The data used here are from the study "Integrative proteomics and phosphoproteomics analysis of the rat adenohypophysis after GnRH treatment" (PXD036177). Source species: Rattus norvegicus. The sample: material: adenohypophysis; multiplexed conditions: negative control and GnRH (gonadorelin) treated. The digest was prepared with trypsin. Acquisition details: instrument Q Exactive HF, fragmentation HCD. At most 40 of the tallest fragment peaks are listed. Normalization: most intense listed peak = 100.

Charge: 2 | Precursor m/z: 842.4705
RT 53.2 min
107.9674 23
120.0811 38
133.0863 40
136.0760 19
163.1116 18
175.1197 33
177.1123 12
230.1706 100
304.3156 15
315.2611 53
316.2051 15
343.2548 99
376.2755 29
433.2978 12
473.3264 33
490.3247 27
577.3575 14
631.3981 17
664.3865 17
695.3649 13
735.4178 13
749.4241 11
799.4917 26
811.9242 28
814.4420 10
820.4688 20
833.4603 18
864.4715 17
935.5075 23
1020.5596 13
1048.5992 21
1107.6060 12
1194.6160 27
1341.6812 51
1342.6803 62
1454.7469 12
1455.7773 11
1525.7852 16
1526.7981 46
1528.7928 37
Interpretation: (tmt)-IFSSAEALVQSFR - almost certain
Modified residues: a TMT 6/10/11-plex tag on the N-terminus
Elemental formula: C74[13C]4H123N18[15N]O22
Theoretical neutral mass: 1682.9195 Da
Intensity explained: 60%
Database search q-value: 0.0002
From protein: Ubiquitin-protein ligase E3A (Ube3a, A0ABK0L068)
Protein positions: 149-161
Species: Rattus norvegicus
Neutral mass: 1682.926 Da
Order not fixed by the main ion series: V9-F12
Explained peaks:
- immonium F, 120.0811
- y1, 175.1197
- cleaved tag, 230.1706
- a1, 315.2611
- b1, 343.2548
- b2, 490.3247
- b3, 577.3575
- b4, 664.3865
- b5, 735.4178
- y6, 749.4241
- y7, 820.4688
- p-H2O²⁺, 833.4603
- b6, 864.4715
- b7, 935.5075
- y9, 1020.5596
- b8, 1048.5992
- y11, 1194.6160
- y12, 1341.6812
- y12 iso1, 1342.6803